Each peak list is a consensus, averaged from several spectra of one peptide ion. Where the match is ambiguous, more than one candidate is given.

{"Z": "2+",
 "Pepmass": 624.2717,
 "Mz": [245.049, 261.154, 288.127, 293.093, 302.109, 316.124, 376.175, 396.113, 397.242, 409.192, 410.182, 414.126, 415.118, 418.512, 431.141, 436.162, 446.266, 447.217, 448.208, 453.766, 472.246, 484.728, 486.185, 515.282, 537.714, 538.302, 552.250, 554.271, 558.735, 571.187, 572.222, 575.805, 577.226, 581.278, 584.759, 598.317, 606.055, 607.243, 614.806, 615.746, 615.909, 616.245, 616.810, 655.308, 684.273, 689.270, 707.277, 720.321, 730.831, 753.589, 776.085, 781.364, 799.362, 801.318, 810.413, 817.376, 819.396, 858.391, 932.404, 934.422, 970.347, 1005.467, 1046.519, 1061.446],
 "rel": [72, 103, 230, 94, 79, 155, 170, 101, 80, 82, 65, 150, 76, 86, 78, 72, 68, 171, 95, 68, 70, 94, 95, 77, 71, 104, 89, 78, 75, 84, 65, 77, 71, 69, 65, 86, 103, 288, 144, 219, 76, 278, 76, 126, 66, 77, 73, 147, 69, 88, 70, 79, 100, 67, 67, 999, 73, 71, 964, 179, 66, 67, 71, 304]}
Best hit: WEDPIC(+57.02)AN(+0.98)GGK
Conf.: 99%
Chemical formula: C53H78N14O19S
Intensity explained: 52%
Cleavages seen: 8 of 10
Organism: Zea mays
Order not fixed by the main ion series: G9-K11
Fragment matches:
261.154 y3+
376.175 y4+
447.217 y5+
607.243 y6+
720.321 y7+
817.376 y8+
409.192 y8++
932.404 y9+
1061.446 y10+
316.124 b2+
431.141 b3+
801.318 b6+
970.347 b8-NH3+
288.127 a2+
615.746 prec-NH3++
616.245 prec-NH3++ 13C

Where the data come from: Species sampled: Zea mays. Dissociation method: CID.